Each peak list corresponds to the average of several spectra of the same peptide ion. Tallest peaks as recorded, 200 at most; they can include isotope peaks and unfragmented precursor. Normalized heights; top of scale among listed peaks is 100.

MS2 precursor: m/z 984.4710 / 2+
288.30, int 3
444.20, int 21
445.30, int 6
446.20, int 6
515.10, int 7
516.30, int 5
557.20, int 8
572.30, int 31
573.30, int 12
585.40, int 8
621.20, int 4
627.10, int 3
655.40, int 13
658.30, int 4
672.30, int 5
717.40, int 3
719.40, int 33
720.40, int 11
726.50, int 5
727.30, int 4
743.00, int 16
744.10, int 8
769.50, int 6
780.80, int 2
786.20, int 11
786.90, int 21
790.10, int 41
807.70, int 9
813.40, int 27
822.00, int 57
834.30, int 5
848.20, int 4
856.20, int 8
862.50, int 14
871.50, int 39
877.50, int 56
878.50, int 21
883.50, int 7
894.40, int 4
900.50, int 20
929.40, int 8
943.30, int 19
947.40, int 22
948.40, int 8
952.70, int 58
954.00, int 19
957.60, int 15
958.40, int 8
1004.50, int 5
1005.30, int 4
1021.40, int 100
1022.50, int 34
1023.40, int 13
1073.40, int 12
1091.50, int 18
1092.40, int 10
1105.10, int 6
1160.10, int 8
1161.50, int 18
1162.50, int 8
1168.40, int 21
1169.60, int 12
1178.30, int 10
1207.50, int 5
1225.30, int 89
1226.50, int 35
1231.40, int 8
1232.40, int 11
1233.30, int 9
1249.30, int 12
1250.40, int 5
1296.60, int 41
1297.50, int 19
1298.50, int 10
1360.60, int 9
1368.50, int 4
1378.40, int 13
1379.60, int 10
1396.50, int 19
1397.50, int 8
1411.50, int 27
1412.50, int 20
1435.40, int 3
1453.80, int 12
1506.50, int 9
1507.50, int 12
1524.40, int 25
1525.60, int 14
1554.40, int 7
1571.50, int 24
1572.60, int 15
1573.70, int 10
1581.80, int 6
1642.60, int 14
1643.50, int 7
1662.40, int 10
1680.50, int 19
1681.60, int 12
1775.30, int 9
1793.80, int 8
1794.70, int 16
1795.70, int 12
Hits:
1) IIVAC[Carbamidomethyl]DAGM[Oxidation]GSSAM[Oxidation]GAGVLR (confidence 99%)
PTMs: carbamidomethylation on C5, oxidation on M9 and oxidation on M14
Molecular formula: C79H138N24O28S3
Calculated monoisotopic mass: 1966.9275 Da
Source protein: PTS system mannitol-specific EIICBA component (mtlA, P00550)
Residues: 380-399
Order taken from the database: G10-S11
Explained peaks: 1021.40 y11, 1225.30 y13, 822.00 y17(2+), 877.50 y9, 790.10 y8, 1296.60 y14, 871.50 y18(2+), 1226.50 y13 isotope, 1022.50 y11 isotope, 719.40 y7, 572.30 y6, 1411.50 y15, 1524.40 b16, 1571.50 y16, 947.40 b9, 444.20 y4, 1168.40 y12, 878.50 y9 isotope, 1412.50 y15 isotope, 1396.50 b14, 1680.50 b18, 1297.50 y14 isotope, 1091.50 b11, 1572.60 y16 isotope, 1642.60 y17, 1525.60 b16 isotope, 1378.40 b14-18, 1681.60 b18 isotope, 573.30 y6 isotope, 1073.40 b11-18, 1169.60 y12 isotope, 1249.30 b13, 720.40 y7 isotope, 786.20 y16(2+), 1092.40 b11 isotope, 1178.30 b12, 1379.60 b14-18 isotope, 1506.50 b16-18, 948.40 b9 isotope, 1397.50 b14 isotope, 929.40 b9-18, 1793.80 b19, 1231.40 b13-18, 557.20 b5, 515.10 y5, 1554.40 y16-17, 1643.50 y17 isotope, 1581.80 b17, 445.30 y4 isotope, 672.30 b6, 1250.40 b13 isotope, 1207.50 y13-18, 1368.50 a14, 1435.40 b15-18, 288.30 y2

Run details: The sample originates from Escherichia coli. Fragmentation method: CID. Fragment masses are of low resolution, good to about 0.5 m/z.